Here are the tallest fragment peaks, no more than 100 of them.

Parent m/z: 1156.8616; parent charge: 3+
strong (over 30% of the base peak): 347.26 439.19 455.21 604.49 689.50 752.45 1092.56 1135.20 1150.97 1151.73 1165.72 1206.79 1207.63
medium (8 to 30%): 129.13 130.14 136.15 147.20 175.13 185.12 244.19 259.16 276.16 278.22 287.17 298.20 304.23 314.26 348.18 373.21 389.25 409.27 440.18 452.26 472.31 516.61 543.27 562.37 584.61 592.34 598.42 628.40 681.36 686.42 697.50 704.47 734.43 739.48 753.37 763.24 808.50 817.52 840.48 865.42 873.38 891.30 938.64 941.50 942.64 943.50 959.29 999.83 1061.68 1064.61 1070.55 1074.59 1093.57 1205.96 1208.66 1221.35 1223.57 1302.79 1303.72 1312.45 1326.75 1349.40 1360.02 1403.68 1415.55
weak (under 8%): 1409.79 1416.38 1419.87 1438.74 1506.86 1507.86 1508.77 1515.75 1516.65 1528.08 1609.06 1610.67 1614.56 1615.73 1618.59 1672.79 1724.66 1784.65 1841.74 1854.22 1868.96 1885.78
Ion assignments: y1 +K 147.20, y2 +M 278.22, y5 +NSI 592.34, y6 +F 739.48, y7 +T 840.48, y8 +T 941.50, y9 +E 1070.55, y10 2+ +H 604.49, y12 2+ +GI 689.50, y14 +SC[+47.9847] 1615.73, y14 2+ 808.50, y15 2+ +E 873.38, y16 2+ +M 938.64, y23 2+ 1326.75, b2 +FR 304.23, b6 704.47, b7 +L 817.52, b7 2+ 409.27, b9 +FQ 1092.56, b15 1724.66, y1-H2O 129.13, y3-H2O 373.21, y25-H2O 2+ 1409.79, b2-NH3 287.17, b3-H2O 389.25, b6-H2O 686.42, b9-H2O 1074.59, a2 276.16, a9 or b28 3+ 1064.61, prec-H2O 3+ 1150.97, y8 M+1 942.64, b9 M+1 1093.57
Best candidate: FRCPEALFQPSFLGMESC[+47.9847]GIHETTFNSIMK, 80% or FRC[+47.9847]PEALFQPSFLGMESCGIHETTFNSIMK, 5% or another sequence or form, 15%
The doubt is over which residue is modified.

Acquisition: The biological source of the sample is Mus musculus. Nuclear extracts, anti-FLAG M2 magnetic bead IP, on-bead trypsin/LysC digestion, C18 StageTip desalting; nano-LC on 50 cm C18 column, 100 min gradient, Orbitrap Fusion with HCD fragmentation and ion trap MS2; label-free quantification. The sample: strain: TX1072 female embryonic stem cell line or derived clone; material: embryonic stem cell nuclear extract; extract: anti-FLAG immunoprecipitation, on-bead digest. The digestion used trypsin. Acquired on Orbitrap Fusion with HCD. Fragment masses are of low resolution, good to about 0.5 m/z.